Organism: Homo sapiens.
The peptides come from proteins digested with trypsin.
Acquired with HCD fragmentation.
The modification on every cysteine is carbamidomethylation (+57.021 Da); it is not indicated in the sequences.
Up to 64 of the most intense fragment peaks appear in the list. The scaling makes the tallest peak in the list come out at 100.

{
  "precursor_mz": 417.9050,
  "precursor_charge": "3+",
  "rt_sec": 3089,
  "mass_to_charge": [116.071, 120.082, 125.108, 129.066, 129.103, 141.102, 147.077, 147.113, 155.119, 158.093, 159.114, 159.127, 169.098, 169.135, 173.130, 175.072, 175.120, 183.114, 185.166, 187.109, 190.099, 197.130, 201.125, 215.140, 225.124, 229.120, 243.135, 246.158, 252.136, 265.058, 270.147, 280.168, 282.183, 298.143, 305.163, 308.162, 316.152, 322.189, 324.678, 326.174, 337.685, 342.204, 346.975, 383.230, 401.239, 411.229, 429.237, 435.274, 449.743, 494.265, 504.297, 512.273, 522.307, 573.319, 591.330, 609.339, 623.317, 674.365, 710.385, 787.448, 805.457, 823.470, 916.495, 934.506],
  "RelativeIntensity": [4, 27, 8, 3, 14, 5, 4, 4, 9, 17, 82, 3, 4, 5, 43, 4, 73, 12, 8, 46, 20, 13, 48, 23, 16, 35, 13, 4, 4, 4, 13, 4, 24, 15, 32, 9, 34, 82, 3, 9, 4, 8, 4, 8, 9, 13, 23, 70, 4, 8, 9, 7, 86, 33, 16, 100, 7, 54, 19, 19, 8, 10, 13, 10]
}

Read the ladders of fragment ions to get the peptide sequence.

A neutral mass of 1250.693 Da follows from the precursor at m/z 417.9050 with charge 3+.

y series, read from the C-terminus, beginning at water plus a proton (19.018):
y1 175.120: +156.102 = R
y2 322.189: +147.069 = F
y3 435.274: +113.085 = L/I
y4 522.307: +87.033 = S
y5 609.339: +87.032 = S
y6 710.385: +101.046 = T
y7 823.470: +113.085 = L/I
Between the last y ion and the whole peptide (MH+): 428.23 = an unresolved gap

Starting from a proton (1.007), the b series reads from the N-terminus:
b2 201.125: +200.118 = possibly L/I + S, or T + V
b4 429.237: +228.112 = possibly D + L/I, or E + V, or M + P

That gives (200.118 Da)(228.112 Da)LTSSLFR; these steps do not settle the rest. Read L as L or I.

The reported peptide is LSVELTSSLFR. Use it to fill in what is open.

- LS: calculated 200.116, observed 200.118
- VE: calculated 228.111, observed 228.112
The whole peptide comes to 1250.687 Da, against 1250.693 measured.

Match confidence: 99%
Peak labels: y1 = 175.120; y2 = 322.189; y3 = 435.274; y4 = 522.307; y5 = 609.339; y6 = 710.385; y7 = 823.470; b2 = 201.125; b4 = 429.237; y1-NH3 = 158.093; y2-NH3 = 305.163; y4-H2O = 504.297; y5-H2O = 591.330; y7-H2O = 805.457; y8-H2O = 934.506; b2-H2O = 183.114; b3-H2O = 282.183; b4-H2O = 411.229; a2 = 173.130; a4 = 401.239; int SS-CO = 147.077; int SV-CO = 159.114; int SV-H2O = 169.098; int SS = 175.072; int SV = 187.109; int LT-H2O = 197.130; int LT = 215.140; int EL-H2O = 225.124; int VE = 229.120; int EL = 243.135; int SVE-H2O = 298.143; int SVE = 316.152; int VEL = 342.204; F immonium = 120.082